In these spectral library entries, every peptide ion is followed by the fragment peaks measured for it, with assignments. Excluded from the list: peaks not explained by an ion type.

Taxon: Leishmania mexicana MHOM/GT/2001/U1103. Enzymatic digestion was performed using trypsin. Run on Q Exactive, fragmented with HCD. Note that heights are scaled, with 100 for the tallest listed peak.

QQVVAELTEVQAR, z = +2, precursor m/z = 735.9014
• picco 1214.675: 57 y11
• picco 1115.604: 71 y10
• picco 1016.537: 100 y9
• picco 980.505: 3 b9-H2O
• picco 945.500: 41 y8
• picco 927.491: 5 y8-H2O
• picco 816.458: 47 y7
• picco 726.899: 3 precursor-H2O++
• picco 703.372: 31 y6
• picco 602.323: 11 y5
• picco 473.283: 24 y4
• picco 438.236: 14 b4-NH3
• picco 437.250: 12 b4-H2O
• picco 374.214: 7 y3
• picco 357.188: 9 y3-NH3
• picco 356.193: 12 b3
• picco 339.166: 54 b3-NH3
• picco 338.183: 27 b3-H2O
• picco 300.155: 6 internal VAE
• picco 257.124: 27 b2
• picco 246.155: 3 y2
• picco 240.097: 49 b2-NH3
• picco 239.114: 53 b2-H2O
• picco 231.098: 3 internal TE
• picco 228.134: 8 internal QV
• picco 215.139: 3 internal LT
• picco 201.087: 6 internal AE
• picco 197.128: 5 internal LT-H2O
Posterior probability: 0.99